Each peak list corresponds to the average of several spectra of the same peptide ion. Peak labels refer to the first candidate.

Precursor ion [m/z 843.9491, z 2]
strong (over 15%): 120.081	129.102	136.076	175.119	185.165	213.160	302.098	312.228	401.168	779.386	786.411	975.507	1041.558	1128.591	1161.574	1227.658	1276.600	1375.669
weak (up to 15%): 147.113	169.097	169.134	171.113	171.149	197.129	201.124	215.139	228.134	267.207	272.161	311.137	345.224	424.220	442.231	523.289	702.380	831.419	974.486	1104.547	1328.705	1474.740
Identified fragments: 175.119: y1 +R, 345.224: y3 +AV, 702.380: y6 +LEN[Deamidated], 831.419: y7 +E, 1041.558: y9 +PI, 1128.591: y10 +S, 1328.705: y12 +TV, 171.113: b2 +LG, 272.161: b3 +T, 1227.658: b12, 442.231: b5-H2O
Likeliest peptide: LGTSTVSPIELEN[Deamidated]AVR
P(correct): 0.99
PTMs: deamidation on N13
Chemical formula: C72H123N19O27
From protein: Bifunctional protein HldE (hldE, P76658)
Taxon: Escherichia coli

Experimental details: Sample organism: Escherichia coli. Method used for fragmentation: HCD.